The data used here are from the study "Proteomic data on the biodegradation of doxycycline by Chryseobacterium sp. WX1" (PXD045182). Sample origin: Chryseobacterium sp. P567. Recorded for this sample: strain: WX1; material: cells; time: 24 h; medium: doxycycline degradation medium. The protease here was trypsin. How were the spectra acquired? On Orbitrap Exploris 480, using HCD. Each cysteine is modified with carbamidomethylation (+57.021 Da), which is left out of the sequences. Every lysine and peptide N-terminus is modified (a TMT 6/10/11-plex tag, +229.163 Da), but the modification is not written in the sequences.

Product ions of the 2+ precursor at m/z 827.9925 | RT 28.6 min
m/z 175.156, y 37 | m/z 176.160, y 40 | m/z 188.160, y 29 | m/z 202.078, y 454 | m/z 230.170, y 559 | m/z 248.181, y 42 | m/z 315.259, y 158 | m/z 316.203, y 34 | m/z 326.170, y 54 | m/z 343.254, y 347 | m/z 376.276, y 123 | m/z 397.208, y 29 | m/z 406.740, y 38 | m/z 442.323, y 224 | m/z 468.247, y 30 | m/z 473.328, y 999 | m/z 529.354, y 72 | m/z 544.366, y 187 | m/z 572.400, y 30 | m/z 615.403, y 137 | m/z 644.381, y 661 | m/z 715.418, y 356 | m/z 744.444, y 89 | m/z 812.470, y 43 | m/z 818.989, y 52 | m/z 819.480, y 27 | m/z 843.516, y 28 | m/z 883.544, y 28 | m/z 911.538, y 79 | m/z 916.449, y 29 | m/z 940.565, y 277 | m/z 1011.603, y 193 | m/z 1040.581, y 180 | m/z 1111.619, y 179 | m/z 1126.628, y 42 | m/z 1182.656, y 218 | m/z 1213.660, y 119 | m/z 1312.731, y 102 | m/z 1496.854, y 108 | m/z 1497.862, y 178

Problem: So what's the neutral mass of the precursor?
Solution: With 1.00728 as the proton mass, (m/z − 1.00728) × 2 = 1653.970 Da.

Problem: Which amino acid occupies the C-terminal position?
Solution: Lysine [K].

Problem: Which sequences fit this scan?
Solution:
#1 IVSDAPVEAAPK (confident, 99%)

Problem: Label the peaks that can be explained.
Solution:
230.170 → cleaved tag
315.259 → a1
326.170 → int PVE
343.254 → b1
376.276 → y1
397.208 → int APVE
442.323 → b2
468.247 → int PVEAA
473.328 → y2
529.354 → b3
544.366 → y3
615.403 → y4
644.381 → b4
715.418 → b5
744.444 → y5
812.470 → b6
818.989 → prec-18^2
819.480 → prec-17^2
843.516 → y6
883.544 → a7
911.538 → b7
940.565 → y7
1011.603 → y8
1040.581 → b8
1111.619 → b9
1126.628 → y9
1182.656 → b10
1213.660 → y10
1312.731 → y11